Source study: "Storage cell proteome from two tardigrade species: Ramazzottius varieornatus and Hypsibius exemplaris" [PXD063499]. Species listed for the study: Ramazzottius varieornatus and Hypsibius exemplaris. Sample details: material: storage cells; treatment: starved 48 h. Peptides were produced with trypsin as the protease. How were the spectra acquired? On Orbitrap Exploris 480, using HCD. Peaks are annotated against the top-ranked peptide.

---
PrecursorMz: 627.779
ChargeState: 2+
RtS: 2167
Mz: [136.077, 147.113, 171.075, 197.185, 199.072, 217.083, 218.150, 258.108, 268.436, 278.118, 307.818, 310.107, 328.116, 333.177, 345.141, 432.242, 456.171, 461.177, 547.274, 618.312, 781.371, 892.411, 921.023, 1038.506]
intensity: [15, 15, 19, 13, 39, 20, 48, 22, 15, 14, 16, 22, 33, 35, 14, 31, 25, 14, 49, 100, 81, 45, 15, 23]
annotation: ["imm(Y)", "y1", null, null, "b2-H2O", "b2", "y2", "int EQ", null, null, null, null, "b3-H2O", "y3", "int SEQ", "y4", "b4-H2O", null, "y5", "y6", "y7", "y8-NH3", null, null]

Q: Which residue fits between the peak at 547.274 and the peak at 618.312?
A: Gap of 71.038 observed, consistent with residue mass 71.037 for alanine (A).

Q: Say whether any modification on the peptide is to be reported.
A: None.

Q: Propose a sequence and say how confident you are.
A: ESEQYADVDAK
Assignment confidence: almost certain, 99%
Other candidates: none in contention

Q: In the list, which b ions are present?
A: b2.

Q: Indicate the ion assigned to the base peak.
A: The peak at m/z 618.312 is assigned to y6, which represents the last 6 residues (ADVDAK), charge 1+.